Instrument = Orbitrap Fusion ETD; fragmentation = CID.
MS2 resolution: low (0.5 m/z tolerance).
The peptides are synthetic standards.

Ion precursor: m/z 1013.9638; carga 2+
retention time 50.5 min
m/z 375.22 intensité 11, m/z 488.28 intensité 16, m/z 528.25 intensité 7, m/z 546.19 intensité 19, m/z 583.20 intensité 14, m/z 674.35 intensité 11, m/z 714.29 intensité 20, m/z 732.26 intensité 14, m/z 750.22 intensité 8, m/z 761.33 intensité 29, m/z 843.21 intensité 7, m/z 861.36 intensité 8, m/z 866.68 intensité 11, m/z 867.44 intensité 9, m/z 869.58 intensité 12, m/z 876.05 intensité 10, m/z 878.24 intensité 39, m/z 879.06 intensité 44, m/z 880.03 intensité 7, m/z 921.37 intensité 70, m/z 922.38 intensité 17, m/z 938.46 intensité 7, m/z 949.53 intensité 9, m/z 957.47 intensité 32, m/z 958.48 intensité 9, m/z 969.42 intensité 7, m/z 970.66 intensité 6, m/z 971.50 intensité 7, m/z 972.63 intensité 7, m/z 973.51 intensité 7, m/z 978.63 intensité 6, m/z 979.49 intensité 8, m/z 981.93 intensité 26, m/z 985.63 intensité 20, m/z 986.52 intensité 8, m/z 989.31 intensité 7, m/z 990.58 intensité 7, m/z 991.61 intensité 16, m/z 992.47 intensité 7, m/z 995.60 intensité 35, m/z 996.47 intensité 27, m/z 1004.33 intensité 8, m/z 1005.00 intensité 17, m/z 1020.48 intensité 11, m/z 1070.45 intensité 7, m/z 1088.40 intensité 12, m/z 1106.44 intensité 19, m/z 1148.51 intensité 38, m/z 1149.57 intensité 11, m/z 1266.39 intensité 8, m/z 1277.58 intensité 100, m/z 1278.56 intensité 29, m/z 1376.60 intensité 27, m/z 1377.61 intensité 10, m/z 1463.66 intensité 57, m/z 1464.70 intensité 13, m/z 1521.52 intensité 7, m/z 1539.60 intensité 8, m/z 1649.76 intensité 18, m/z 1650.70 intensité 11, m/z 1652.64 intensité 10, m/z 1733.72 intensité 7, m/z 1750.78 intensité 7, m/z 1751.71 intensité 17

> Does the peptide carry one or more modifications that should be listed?
Yes; oxidation on M1 and carbamidomethylation on C10.

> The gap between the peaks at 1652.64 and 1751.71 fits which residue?
The residue matching the gap of 99.07 is valine (V), residue mass 99.07.

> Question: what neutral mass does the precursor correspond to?
Using (m/z − 1.00728) × 2, the mass is 2025.913 Da.

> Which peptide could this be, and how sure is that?
M(+15.99)ETWSVEQVC(+57.02)SWLVEK (high)

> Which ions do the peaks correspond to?
375.22 y3
488.28 y4
674.35 y5
761.33 y6
921.37 y7
1020.48 y8
1148.51 y9
1277.58 y10
1376.60 y11
1463.66 y12
1649.76 y13
1750.78 y14
876.05 y14^2
750.22 b6
1106.44 b9
1266.39 b10
1539.60 b12
1652.64 b13
1751.71 b14
546.19 b4-H2O
732.26 b6-H2O
861.36 b7-H2O
989.31 b8-H2O
1088.40 b9-H2O
1521.52 b12-H2O
979.49 a8
1005.00 p-H2O^2
922.38 y7+i
1149.57 y9+i
1278.56 y10+i
1377.61 y11+i
1464.70 y12+i
1650.70 y13+i

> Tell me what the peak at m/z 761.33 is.
The signal at m/z 761.33 is annotated y6: the last 6 residues (SWLVEK), charge 1+.

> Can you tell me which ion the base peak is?
At m/z 1277.58 the ion is y10, which denotes the last 10 residues (EQVCSWLVEK), charge 1+.

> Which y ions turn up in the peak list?
y3, y4, y5, y6, y7, y8, y9, y10, y11, y12, y13 and y14.

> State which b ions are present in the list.
b6, b9, b10, b12, b13 and b14.